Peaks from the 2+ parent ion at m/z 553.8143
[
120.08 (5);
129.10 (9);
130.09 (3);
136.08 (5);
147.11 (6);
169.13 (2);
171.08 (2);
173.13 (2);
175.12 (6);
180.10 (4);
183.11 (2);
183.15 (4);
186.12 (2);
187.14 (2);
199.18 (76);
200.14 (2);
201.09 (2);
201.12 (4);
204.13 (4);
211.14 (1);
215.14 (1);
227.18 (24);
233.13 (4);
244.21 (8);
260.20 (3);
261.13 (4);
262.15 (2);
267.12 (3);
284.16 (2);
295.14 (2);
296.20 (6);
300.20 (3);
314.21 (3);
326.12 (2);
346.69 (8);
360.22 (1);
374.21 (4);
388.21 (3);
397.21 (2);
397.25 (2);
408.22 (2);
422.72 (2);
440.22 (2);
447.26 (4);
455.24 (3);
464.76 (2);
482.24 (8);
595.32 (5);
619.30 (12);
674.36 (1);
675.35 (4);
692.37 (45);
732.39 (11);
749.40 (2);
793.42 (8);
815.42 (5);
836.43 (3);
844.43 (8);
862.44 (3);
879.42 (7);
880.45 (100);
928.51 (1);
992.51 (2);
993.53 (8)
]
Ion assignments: 136.08 [imm(Y)]; 173.13 [internal IS-CO]; 175.12 [y1]; 183.11 [internal IS-H2O]; 183.15 [internal PI-CO]; 199.18 [a2]; 201.12 [internal IS]; 211.14 [internal PI]; 227.18 [b2]; 262.15 [y2]; 296.20 [b3-H2O]; 314.21 [b3]; 346.69 [y6^2]; 388.21 [y7-H2O^2]; 397.21 [y7^2]; 397.25 [b4-H2O]; 482.24 [y4]; 595.32 [y5]; 674.36 [y6-H2O]; 675.35 [y6-NH3]; 692.37 [y6]; 793.42 [y7]; 862.44 [y8-H2O]; 880.45 [y8]; 993.53 [y9]
Best match: IISTPIGYSR (99%)
Modifications: none
Monoisotopic mass: 1105.6132 Da
Precursor mass error: +0.8 ppm
Matched intensity: 69%
Bond coverage: 8 of 9
From protein: Enhancer binding protein-1 (EHI_121780, C4M5C4)
Position in protein: 32-41
Protein's organism: Entamoeba histolytica
Likely co-fragmented peptide: ILM(ox)IGDSGVGK/2 at m/z 553.30, with 147.11 [y1]; 204.13 [y2]; 360.22 [y4]; 374.21 [b3]; 447.26 [y5]; 619.30 [y7]; 732.39 [y8]; 879.42 [y9]; 992.51 [y10]

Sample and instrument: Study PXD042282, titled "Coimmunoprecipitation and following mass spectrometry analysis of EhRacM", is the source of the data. The analysed material came from Entamoeba histolytica HM-1:IMSS. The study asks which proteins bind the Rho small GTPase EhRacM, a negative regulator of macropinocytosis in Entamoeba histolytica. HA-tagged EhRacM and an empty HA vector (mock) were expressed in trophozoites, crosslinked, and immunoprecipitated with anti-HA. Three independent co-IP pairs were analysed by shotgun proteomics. Conditions of this sample: strain: HM-1:IMSS; material: trophozoites; genotype: HA-EhRacM overexpression; treatment: DSP crosslinking; medium: BIS medium; extract: anti-HA co-immunoprecipitation eluate. Digestion was done with trypsin. Instrument | Orbitrap Fusion Lumos.